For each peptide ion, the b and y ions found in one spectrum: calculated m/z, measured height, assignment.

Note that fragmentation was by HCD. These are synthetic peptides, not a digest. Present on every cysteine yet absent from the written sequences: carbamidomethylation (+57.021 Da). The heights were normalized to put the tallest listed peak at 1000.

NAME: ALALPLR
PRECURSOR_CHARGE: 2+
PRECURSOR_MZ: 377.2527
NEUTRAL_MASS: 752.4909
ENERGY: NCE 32
175.119 | 310 = y1
185.128 | 340 = b2
256.166 | 110 = b3
288.203 | 40 = y2
385.256 | 450 = y3
498.340 | 200 = y4
569.377 | 1000 = y5
682.461 | 30 = y6

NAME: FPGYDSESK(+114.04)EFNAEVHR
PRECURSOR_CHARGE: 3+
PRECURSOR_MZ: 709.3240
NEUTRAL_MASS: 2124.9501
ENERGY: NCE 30
175.119 | 550 = y1
245.128 | 210 = b2
302.150 | 160 = b3
312.178 | 400 = y2
363.188 | 100 = y6²⁺
411.246 | 390 = y3
465.213 | 100 = b4
540.289 | 420 = y4
580.240 | 140 = b5
611.326 | 750 = y5
665.829 | 220 = y10²⁺
725.369 | 1000 = y6
773.866 | 180 = y12²⁺
831.379 | 280 = y13²⁺
872.437 | 930 = y7
883.347 | 150 = b8
912.911 | 130 = y14²⁺
941.422 | 990 = y15²⁺
989.948 | 370 = y16²⁺
1001.480 | 650 = y8
1254.527 | 170 = b10
1330.650 | 140 = y10

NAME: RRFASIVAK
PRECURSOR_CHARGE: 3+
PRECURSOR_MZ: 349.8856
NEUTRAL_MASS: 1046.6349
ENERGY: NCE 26
147.113 | 270 = y1
157.108 | 20 = b2²⁺
218.150 | 120 = y2
309.677 | 170 = b5²⁺
317.218 | 50 = y3
366.219 | 570 = b6²⁺
415.753 | 1000 = b7²⁺
451.272 | 670 = b8²⁺
460.278 | 400 = b3
517.334 | 20 = y5
618.347 | 10 = b5
731.431 | 130 = b6
830.500 | 60 = b7

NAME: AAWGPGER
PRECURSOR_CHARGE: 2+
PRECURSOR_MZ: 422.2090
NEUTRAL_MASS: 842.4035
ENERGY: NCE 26
143.081 | 110 = b2
175.119 | 50 = y1
229.622 | 100 = y4²⁺
329.161 | 40 = b3
351.172 | 200 = y6²⁺
361.183 | 20 = y3
386.182 | 100 = b4
386.690 | 10 = y7²⁺
458.236 | 510 = y4
515.257 | 1000 = y5
701.337 | 450 = y6
772.374 | 30 = y7

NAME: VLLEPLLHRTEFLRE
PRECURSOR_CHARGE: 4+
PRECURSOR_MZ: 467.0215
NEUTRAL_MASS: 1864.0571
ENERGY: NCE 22
213.160 | 210 = b2
470.933 | 800 = y11³⁺
475.756 | 10 = y7²⁺
513.947 | 50 = y12³⁺
544.286 | 90 = y8²⁺
551.642 | 1000 = y13³⁺
589.337 | 480 = y14³⁺
600.828 | 90 = y9²⁺
657.370 | 30 = y10²⁺
705.896 | 740 = y11²⁺
770.418 | 120 = y12²⁺
826.960 | 20 = y13²⁺

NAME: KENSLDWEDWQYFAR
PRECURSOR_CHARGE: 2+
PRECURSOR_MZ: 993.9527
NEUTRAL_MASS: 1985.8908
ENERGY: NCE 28
175.119 | 182 = y1
393.224 | 182 = y3
556.288 | 182 = y4
572.304 | 182 = b5
684.346 | 182 = y5
687.331 | 545 = b6
870.426 | 545 = y6
985.453 | 1000 = y7
1002.453 | 91 = b8
1114.495 | 273 = y8
1117.480 | 273 = b9
1300.575 | 545 = y9
1415.601 | 455 = y10
1528.686 | 91 = y11
1615.718 | 91 = y12
1729.760 | 91 = y13

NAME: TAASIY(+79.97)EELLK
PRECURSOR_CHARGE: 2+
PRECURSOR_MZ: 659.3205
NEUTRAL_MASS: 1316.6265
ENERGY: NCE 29
147.113 | 100 = y1
173.092 | 1000 = b2
244.129 | 340 = b3
260.197 | 90 = y2
331.161 | 120 = b4
373.281 | 60 = y3
444.245 | 20 = b5
494.244 | 270 = y7²⁺
502.324 | 70 = y4
537.760 | 320 = y8²⁺
573.278 | 250 = y9²⁺
608.797 | 30 = y10²⁺
631.366 | 110 = y5
816.318 | 20 = b7
874.396 | 820 = y6
945.360 | 20 = b8
987.480 | 380 = y7
1058.444 | 10 = b9
1074.512 | 830 = y8
1145.549 | 600 = y9
1216.586 | 30 = y10